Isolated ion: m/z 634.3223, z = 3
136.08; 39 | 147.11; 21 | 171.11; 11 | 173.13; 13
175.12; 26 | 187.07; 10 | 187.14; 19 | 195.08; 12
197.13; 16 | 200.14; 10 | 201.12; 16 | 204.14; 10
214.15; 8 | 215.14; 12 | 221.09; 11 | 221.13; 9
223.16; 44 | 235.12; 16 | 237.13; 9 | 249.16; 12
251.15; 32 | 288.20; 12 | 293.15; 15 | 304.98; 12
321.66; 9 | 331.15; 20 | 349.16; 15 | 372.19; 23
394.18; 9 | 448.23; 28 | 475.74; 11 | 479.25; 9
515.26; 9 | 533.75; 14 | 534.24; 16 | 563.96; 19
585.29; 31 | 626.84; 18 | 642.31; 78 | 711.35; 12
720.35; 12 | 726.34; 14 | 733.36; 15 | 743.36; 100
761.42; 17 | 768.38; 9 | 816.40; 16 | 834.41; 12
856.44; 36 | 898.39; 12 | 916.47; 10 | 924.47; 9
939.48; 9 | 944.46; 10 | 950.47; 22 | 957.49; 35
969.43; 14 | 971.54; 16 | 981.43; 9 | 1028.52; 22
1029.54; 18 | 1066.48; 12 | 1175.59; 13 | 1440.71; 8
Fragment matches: 136.08 imm Y, 175.12 y1, 187.14 TL-CO internal, 195.08 b2-NH3, 197.13 TL-H2O internal, 215.14 TL internal, 223.16 HI-CO internal, 235.12 PH internal, 251.15 HI internal, 288.20 y2, 293.15 y4^2, 321.66 y5^2, 331.15 b3-H2O, 349.16 b3, 372.19 y6^2, 448.23 y3, 479.25 y8^2, 515.26 HIYT internal, 563.96 y14^3, 585.29 y4, 642.31 y5, 711.35 y12-H2O^2, 726.34 y6-NH3, 743.36 y6, 768.38 y13-NH3^2, 856.44 y7, 916.47 a8, 939.48 y8-H2O, 944.46 b8, 957.49 y8, 1028.52 y9, 1175.59 y10
Top hit: NPHIYTFATLTGHC(cam)IR
P(correct): 0.99
Next best: none in contention
Formula: C85H129N25O23S
Mass error: +1.9 ppm
Bonds covered: 12 of 15
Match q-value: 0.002
Neutral mass: 1899.945 Da
Specificity: one end was not made by the enzyme

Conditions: Enzyme: trypsin. Note that the data were acquired on Q Exactive HF-X with HCD fragmentation.